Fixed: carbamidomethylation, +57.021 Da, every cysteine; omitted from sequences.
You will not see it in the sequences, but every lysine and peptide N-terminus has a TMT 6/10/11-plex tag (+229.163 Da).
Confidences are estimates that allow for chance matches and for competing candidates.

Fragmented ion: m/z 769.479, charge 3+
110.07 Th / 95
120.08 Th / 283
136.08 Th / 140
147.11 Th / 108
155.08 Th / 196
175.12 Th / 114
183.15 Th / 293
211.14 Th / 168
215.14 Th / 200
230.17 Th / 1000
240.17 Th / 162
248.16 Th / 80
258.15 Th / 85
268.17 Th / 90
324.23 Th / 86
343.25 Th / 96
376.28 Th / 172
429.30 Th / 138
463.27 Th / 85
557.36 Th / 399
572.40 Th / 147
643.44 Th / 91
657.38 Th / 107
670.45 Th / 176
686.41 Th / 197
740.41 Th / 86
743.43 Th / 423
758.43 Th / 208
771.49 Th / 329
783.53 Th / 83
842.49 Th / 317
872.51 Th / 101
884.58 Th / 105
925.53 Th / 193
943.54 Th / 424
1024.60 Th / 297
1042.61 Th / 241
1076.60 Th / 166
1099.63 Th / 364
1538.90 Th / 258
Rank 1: ITGGQGVTVGPILLGAAKPV
P(correct): 99%
Modified residues: only the fixed ones
Formula: C100[13C]8H186N24[15N]2O28
Theoretical neutral mass: 2305.4139 Da
Explained intensity: 71%
Source protein: Malic enzyme (NADP) (maeB, Q0KCX7)
Position in protein: 727-746
Protein's organism: Cupriavidus necator
Precursor neutral mass: 2305.415 Da
Stretches of unproven order: T2-Q5, P11-L13, G15-A16, P19-V20
Peak identities: 230.17 = whole tag; 943.54 = b8; 743.43 = b6; 557.36 = internal-GAAK; 1099.63 = b10; 771.49 = y6; 842.49 = b7; 1024.60 = b9-H2O; 183.15 = internal-PI-CO; 1042.61 = b9; 215.14 = y2; 686.41 = b5; 155.08 = internal-GP; 925.53 = b8-H2O; 211.14 = internal-PI; 572.40 = y3; 429.30 = internal-AK; 884.58 = y7; 343.25 = b1; 643.44 = y4; 268.17 = internal-GPI; 324.23 = internal-PIL; 258.15 = internal-GVT

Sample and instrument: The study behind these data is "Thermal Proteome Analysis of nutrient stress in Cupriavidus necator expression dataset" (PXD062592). Sample: Cupriavidus necator H16. Conditions of this sample: strain: H16; material: cells. The digestion used trypsin. Which instrument? Q Exactive. Fragment m/z values are singly charged equivalents where a charge could be assigned, and as recorded otherwise.